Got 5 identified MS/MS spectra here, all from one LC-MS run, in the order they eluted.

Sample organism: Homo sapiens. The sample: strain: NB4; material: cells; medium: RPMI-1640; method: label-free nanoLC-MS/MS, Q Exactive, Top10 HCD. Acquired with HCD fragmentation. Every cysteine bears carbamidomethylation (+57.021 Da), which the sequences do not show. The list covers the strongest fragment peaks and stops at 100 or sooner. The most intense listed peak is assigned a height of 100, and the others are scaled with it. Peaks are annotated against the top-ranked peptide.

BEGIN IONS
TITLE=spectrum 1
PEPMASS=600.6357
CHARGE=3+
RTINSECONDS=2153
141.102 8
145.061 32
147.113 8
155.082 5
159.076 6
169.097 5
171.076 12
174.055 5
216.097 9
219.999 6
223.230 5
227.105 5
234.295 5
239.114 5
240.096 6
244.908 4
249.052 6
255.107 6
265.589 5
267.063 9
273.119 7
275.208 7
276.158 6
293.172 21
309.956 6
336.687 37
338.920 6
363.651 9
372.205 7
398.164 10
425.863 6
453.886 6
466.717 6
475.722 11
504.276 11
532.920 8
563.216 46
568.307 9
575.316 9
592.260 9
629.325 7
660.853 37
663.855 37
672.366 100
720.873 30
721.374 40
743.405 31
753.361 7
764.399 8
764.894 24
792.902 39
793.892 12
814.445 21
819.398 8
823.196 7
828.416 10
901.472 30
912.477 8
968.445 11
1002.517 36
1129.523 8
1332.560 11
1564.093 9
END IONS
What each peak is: y1 (147.113), y2 (275.208), y5 (504.276), y6 (575.316), y7 (672.366), y7^2 (336.687), y8 (743.405), y8^2 (372.205), y9 (814.445), y10 (901.472), y11 (1002.517), y15^2 (663.855), y17^2 (720.873), y18^2 (764.399), y19^2 (792.902), y20^2 (828.416), b2 (145.061), b3 (216.097), b4 (273.119), b4-H2O (255.107), b13-H2O (968.445), int AP-CO (141.102), int GP (155.082), int SA (159.076), int AP (169.097), int PAGGD (398.164), y17^2 13C (721.374)
Likeliest peptide: SGAGSGGPGGLTSAAPAGGDKK, 0.99
Order not shown by the fragments: S1-G2, P8-L11, G18-D20

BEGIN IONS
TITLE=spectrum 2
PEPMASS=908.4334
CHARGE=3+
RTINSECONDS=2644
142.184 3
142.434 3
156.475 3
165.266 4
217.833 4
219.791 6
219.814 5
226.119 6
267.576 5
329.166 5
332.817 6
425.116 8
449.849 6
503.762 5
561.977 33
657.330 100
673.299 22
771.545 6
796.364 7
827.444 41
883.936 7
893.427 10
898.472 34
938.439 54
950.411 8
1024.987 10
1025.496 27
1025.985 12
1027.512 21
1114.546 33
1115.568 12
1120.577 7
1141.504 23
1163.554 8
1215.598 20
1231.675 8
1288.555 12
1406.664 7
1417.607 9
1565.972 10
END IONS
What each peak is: y6 (657.330), y6^2 (329.166), y8 (827.444), y9 (898.472), y10 (1027.512), y11 (1114.546), y12 (1215.598), y20^2 (1025.496), b9 (673.299), b12 (938.439), b14 (1163.554), b18-NH3^2 (796.364), int PQ (226.119)
Likeliest peptide: GGGGGGSSRPPAPQENTTSEAGLPQGEAR via the M+1 peak, 0.90
Order not shown by the fragments: G1-R9, P10-A12, P13-Q14, E15-T17, G22-L23, P24-R29

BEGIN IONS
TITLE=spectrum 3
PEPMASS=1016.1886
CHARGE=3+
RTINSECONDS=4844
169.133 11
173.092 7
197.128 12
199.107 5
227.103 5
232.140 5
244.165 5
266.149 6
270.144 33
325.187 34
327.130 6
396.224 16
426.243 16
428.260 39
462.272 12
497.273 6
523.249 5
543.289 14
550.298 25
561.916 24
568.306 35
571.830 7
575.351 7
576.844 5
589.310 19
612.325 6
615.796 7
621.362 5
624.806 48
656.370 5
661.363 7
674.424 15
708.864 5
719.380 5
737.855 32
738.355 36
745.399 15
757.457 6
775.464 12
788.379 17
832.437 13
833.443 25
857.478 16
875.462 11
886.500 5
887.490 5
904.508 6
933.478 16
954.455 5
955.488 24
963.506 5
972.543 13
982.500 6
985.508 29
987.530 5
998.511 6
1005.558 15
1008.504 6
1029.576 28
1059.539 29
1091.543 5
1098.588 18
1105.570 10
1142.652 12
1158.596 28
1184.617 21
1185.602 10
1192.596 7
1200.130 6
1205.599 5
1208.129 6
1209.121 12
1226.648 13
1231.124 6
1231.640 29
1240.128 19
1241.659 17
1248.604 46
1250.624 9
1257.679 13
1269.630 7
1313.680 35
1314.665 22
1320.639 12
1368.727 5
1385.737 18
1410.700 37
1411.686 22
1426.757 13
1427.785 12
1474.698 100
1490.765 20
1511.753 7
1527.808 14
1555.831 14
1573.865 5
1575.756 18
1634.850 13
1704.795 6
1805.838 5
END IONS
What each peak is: y4 (426.243), y5 (589.310), y7 (745.399), y8 (832.437), y9 (933.478), y12 (1248.604), y12^2 (624.806), y14 (1474.698), y14^2 (737.855), y15 (1575.756), y15^2 (788.379), y16 (1704.795), y17 (1805.838), y24^2 (1240.128), b2 (173.092), b3 (270.144), b5 (497.273), b6 (568.306), b9 (833.443), b11 (1029.576), b12 (1142.652), y12-H2O^2 (615.796), y14-CH4SO (1410.700), y15-CH4SO (1511.753), y24-CH4SO^2 (1208.129), y24-H2O^2 (1231.124), b6-H2O (550.298), b16-NH3 (1555.831), int APP (266.149), int PVQ (325.187), int APVQ (396.224), int PPAPV (462.272), int PPAPVI (575.351), y14^2 13C (738.355)
Likeliest peptide: TAPVQAPPAPVIVTETPEPAM[Oxidation]TSGVYRPPG, 0.99
Order not shown by the fragments: T1-A2, V4-Q5, P7-A9, P10-V11, P17-E18, P19-M21, G24-V25, R27-G30

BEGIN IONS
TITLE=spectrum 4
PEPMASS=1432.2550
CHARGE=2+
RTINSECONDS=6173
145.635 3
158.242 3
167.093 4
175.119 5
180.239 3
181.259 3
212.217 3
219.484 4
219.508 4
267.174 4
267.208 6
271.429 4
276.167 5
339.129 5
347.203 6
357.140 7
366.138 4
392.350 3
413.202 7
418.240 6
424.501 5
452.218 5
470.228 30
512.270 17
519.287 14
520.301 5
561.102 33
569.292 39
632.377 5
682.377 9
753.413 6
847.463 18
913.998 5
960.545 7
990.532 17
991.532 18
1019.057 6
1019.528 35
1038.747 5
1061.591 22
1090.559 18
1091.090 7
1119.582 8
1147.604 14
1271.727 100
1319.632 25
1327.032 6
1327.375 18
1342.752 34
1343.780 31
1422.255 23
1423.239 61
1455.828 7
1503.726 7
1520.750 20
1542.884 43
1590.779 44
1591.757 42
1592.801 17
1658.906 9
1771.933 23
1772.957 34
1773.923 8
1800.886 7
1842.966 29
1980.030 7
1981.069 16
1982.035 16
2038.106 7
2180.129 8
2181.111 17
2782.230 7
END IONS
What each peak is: y1 (175.119), y2 (276.167), y3 (347.203), y4 (418.240), y5 (519.287), y6 (632.377), y8 (847.463), y9 (960.545), y10 (1061.591), y12 (1271.727), y13 (1342.752), y14 (1455.828), y15 (1542.884), y17 (1771.933), y18 (1842.966), y19 (1980.030), y19^2 (990.532), y21 (2180.129), y21^2 (1090.559), b15 (1592.801), b14-H2O (1503.726), prec-H2O^2 (1423.239)
Likeliest peptide: [Acetyl]-QSTLVIAEHANDSLAPITLNTITAATR, 0.99
Order not shown by the fragments: Q1-I6, A7-E8, N11-D12, P16-I17, N20-T21

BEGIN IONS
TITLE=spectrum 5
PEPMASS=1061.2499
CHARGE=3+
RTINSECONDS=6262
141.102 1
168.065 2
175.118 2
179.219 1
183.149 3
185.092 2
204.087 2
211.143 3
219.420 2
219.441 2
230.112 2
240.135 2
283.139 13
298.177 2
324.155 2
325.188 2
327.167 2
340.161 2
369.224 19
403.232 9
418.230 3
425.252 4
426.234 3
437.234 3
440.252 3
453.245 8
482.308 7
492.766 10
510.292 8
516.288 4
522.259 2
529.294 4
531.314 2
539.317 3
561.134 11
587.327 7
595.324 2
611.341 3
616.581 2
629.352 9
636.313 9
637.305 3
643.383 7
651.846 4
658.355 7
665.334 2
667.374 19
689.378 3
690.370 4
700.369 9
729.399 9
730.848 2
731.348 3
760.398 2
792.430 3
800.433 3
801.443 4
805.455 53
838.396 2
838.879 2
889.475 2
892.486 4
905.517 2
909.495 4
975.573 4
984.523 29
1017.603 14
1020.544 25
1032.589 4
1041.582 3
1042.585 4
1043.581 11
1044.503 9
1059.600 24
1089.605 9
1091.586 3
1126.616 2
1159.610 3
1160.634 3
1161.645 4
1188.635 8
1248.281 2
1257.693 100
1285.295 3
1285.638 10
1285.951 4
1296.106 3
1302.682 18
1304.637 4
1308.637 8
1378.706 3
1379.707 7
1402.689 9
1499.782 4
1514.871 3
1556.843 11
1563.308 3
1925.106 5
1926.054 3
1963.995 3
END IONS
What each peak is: y1 (175.118), y3 (369.224), y4 (482.308), y7 (805.455), y7^2 (403.232), y9 (975.573), y10 (1032.589), y11 (1089.605), y12 (1160.634), y13 (1257.693), y13^2 (629.352), y16 (1556.843), b2 (185.092), b3 (298.177), b5 (426.234), b6 (539.317), b7 (667.374), b10 (892.486), b11 (1020.544), b13 (1188.635), b14 (1302.682), b14-NH3 (1285.638), int PL-CO (183.149), int PL (211.143), int QPG (283.139), int PPE (324.155), int NPL (325.188), int PAGGG (340.161), int PAGGGL (453.245), int PLLGE (510.292), y12 13C (1161.645)
Likeliest peptide: SPLGALQPGAQPANPLLGELPAGGGLPPELPPR, 0.99
Order not shown by the fragments: S1-P2, G4-A5, P8-A10, P12-A13, P15-L17, G18-L20, G25-L26, P27-E29